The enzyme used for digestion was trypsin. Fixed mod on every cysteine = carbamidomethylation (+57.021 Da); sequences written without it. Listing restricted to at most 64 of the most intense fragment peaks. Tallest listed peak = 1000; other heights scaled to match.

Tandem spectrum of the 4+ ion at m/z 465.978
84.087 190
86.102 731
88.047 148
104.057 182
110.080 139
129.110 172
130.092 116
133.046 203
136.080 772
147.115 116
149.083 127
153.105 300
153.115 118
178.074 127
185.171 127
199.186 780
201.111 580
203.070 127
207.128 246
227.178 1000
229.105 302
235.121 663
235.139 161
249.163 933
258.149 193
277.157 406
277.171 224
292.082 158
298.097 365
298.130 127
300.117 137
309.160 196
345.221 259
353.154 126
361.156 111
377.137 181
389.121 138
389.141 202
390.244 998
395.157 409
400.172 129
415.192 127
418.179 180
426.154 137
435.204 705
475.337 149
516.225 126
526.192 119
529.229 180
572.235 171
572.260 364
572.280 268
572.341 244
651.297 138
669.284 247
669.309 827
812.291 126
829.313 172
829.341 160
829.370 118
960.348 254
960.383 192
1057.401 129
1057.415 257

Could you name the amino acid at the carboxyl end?
The residue is lysine (K).

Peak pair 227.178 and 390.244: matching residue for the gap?
It works out to 163.066, which fits tyrosine (Y) (residue mass 163.063).

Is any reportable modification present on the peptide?
No, none.

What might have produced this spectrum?
* ILYIVSDPMCPHCQK (prob. 99%)

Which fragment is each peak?
130.09 y1-NH3 | 133.05 imm C(cam) | 147.12 y1 | 199.19 a2 | 227.18 b2 | 258.15 y2-NH3 | 300.12 internal SDP | 353.15 y8+++ | 390.24 b3 | 395.16 internal CPH | 415.19 y6++ | 418.18 y3-NH3 | 426.15 internal HCQ | 435.20 y3 | 526.19 internal MCPH | 529.23 y8++ | 572.26 y4 | 669.31 y5 | 812.29 y6-NH3 | 829.34 y6 | 960.38 y7 | 1057.42 y8

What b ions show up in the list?
b2 and b3.